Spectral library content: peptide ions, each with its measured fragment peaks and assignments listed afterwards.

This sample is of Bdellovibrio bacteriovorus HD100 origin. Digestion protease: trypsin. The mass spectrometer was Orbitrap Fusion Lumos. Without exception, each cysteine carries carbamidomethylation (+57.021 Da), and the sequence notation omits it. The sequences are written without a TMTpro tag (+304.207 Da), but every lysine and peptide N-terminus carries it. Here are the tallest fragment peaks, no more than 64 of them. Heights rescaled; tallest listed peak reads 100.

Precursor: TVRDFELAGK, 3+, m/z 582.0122
226.818[51] 226.834[5] 230.170[14] 233.181[5] 235.144[4] 258.108[4]
283.650[8] 305.214[14](tag ion) 309.648[7] 318.160[6] 331.220[7](b3^2+) 340.223[9]
359.679[7] 368.684[11] 380.221[5](b4-17^2+) 388.288[6] 388.732[17](b4^2+) 419.258[23]
427.213[8] 451.320[44](y1) 504.311[12] 505.314[16] 508.341[31](y2) 526.786[23](b6^2+)
579.379[32](y3) 614.383[20] 617.393[7] 618.399[7] 618.849[6](b8^2+) 619.401[8]
644.405[5](b3-17) 653.324[7] 656.366[13] 690.372[5] 692.462[15](y4) 729.409[25]
759.431[30](b4-17) 791.948[87] 793.953[62] 794.955[100] 805.951[5] 809.453[6]
828.477[6] 875.498[5] 876.505[9] 877.503[15] 906.499[9](b5-17) 917.439[7]
1035.538[15](b6-17) 1052.571[10](b6) 1083.603[6](y7) 1148.626[4](b7-17) 1165.654[5](b7) 1208.699[10](a8)
1236.693[5](b8) 1311.725[7] 1350.716[6] 1421.752[39] 1425.754[17] 1427.777[16]
1429.780[22] 1431.784[18] 1433.786[36] 1435.784[25]
Confidence in the match: near certain, 99%

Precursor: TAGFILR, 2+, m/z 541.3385
175.119[37](y1) 219.146[15] 226.817[30] 226.833[9] 233.180[5] 269.419[2]
271.176[14](y2-17) 276.133[4](internal AGF) 281.864[2] 288.202[3](y2) 297.862[2] 305.215[7](tag ion)
318.180[4](internal GFI) 323.225[3] 332.229[5] 344.666[2] 361.224[3] 376.289[4]
384.259[4](y3-17) 389.219[3](internal AGFI) 389.253[5] 404.283[8] 405.190[2] 406.263[6](b1)
451.320[6] 460.290[3] 475.322[7] 477.301[5](b2) 519.324[5] 532.333[5](p-18^2+)
533.324[3] 534.320[23](b3) 548.356[2](y4) 605.372[5](y5) 607.353[3] 622.387[12]
637.359[3] 653.393[15](a4) 676.413[9](y6) 681.388[55](b4) 693.422[4] 739.927[2]
750.445[14] 766.478[5](a5) 777.459[4] 781.342[2] 794.470[32](b5) 849.495[4]
850.499[5] 852.504[7] 863.538[3] 876.504[3] 881.532[5] 903.508[11]
908.531[12] 920.531[100] 922.531[57] 923.540[66] 926.548[74]
Confidence in the match: near certain, 99%

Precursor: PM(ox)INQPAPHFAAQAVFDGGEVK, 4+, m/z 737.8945
120.080[21](imm. F) 226.824[55] 244.092[7](internal GGE) 263.102[6](internal FD) 288.203[8] 305.214[7](tag ion)
320.124[5](internal FDG) 323.225[4] 325.186[7] 359.118[4](internal DGGE) 377.145[4](internal FDGG) 404.283[5]
434.256[4] 438.269[7] 450.318[4] 451.319[99](y1) 452.747[12] 524.259[4](internal PHFAA)
547.339[5] 549.300[11](b2) 550.387[46](y2) 597.318[4] 607.840[10] 639.365[5]
650.382[46] 653.847[13](b9^2+) 663.883[7] 664.381[57] 679.428[12](y3) 723.916[100]
727.378[11](b10^2+) 762.899[17](b11^2+) 793.473[14](y5) 798.416[20](b12^2+) 806.934[7] 810.448[11]
830.449[10] 862.445[30](b13^2+) 866.465[7] 895.973[9] 897.966[46](b14^2+) 904.489[13](b5)
908.496[7](y6) 915.499[6] 933.497[6] 947.498[18](b15^2+) 955.528[4] 1008.572[4](b7-64)
1013.579[4] 1029.074[4] 1055.565[5](y7) 1072.572[12](b7) 1285.692[10] 1286.687[13]
1291.705[9] 1302.694[4] 1313.678[9] 1314.685[14] 1317.713[4] 1318.722[6]
1319.707[12] 1327.755[5] 2981.229[8] 2981.957[7]
Confidence in the match: near certain, 99%

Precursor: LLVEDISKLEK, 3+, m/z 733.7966
226.814[23] 226.830[19] 230.169[40] 232.176[8] 233.181[8] 305.213[35](tag ion)
388.287[13] 390.303[28](a1) 418.297[74](b1) 451.319[48](y1) 505.328[6] 531.381[51](b2)
563.375[4](y4^2+) 570.287[4] 580.361[32](y2) 606.892[18](y5^2+) 630.449[30](b3) 646.409[48]
663.435[42](y6^2+) 693.446[34](y3) 705.445[13] 720.947[14](y7^2+) 727.791[9](p-18^3+) 753.971[27](b8^2+)
759.492[16](b4) 785.468[14](y8^2+) 810.516[12](b9^2+) 835.003[21](y9^2+) 874.518[59](b5) 875.033[18](b10^2+)
884.043[5] 891.544[35](y10^2+) 948.089[17] 984.103[11] 985.608[19] 987.602[17](b6)
1019.125[11] 1019.623[100] 1022.629[95] 1125.750[7](y4) 1156.020[4] 1164.724[7]
1166.726[7] 1170.746[7] 1212.776[19](y5) 1285.765[4] 1325.861[6](y6) 1410.794[4]
1440.892[5](y7) 1510.866[4] 1569.932[9](y8) 1589.922[4] 1593.941[4] 1620.952[5]
1622.944[6] 1626.953[4] 1668.989[6](y9) 1877.108[27] 1881.095[19] 1883.121[21]
1885.134[13] 1887.136[16] 1889.135[31] 1891.129[17]
Confidence in the match: near certain, 99%